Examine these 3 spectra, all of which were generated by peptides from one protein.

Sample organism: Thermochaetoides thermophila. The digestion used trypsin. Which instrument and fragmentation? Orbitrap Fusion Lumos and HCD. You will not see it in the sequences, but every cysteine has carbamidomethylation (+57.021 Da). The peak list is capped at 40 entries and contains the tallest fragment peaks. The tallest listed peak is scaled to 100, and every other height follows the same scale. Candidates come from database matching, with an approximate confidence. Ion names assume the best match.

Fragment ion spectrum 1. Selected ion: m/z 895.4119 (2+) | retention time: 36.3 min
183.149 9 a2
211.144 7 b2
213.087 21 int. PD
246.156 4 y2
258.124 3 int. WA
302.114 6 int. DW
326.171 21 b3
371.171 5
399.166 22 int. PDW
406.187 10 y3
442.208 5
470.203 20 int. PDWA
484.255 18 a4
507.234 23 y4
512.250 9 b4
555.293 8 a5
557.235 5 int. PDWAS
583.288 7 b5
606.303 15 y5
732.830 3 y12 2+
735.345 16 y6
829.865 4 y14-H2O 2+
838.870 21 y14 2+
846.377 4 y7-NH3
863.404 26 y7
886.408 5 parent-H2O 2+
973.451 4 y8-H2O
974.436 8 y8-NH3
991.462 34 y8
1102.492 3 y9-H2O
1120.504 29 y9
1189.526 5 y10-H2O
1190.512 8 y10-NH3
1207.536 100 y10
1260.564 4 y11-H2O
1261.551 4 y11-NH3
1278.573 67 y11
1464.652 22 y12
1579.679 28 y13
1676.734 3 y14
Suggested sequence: LPDWASEQQEVTCAR (confidence 99%)

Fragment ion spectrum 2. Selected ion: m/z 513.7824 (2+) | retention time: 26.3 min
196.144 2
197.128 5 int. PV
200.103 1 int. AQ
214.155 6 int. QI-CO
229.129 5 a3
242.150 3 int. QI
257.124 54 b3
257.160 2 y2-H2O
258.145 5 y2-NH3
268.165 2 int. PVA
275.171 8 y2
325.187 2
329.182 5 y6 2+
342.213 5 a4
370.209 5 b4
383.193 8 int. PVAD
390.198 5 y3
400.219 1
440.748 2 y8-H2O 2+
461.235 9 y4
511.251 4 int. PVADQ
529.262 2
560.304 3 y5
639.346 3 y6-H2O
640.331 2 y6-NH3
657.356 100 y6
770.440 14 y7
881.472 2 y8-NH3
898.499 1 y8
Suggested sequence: GAQIPVADQK (confidence 99%)

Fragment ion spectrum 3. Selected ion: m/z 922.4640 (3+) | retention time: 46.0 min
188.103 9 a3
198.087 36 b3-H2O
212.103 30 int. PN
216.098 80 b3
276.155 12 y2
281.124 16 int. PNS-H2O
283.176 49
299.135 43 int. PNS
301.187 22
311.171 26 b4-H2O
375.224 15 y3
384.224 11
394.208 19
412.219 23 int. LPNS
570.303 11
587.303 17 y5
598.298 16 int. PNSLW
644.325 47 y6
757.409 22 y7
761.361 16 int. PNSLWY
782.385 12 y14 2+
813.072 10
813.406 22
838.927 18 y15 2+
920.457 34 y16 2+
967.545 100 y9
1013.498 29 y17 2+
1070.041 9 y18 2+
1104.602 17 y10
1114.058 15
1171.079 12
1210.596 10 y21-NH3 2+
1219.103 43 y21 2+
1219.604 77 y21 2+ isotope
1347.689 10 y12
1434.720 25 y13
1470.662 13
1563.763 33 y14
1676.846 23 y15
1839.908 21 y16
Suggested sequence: GGTLPNSLWYIESNEHPLLGPDVEK (confidence 99%)

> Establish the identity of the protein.
Dolichyl-phosphate-mannose--protein mannosyltransferase (CTHT_0011540, G0S0X1, Chaetomium thermophilum).

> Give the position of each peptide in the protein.
LPDWASEQQEVTCAR (511-525), GGTLPNSLWYIESNEHPLLGPDVEK (526-550), GAQIPVADQK (802-811).

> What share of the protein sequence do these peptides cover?
Sequence coverage is 5% (50 of 959 residues).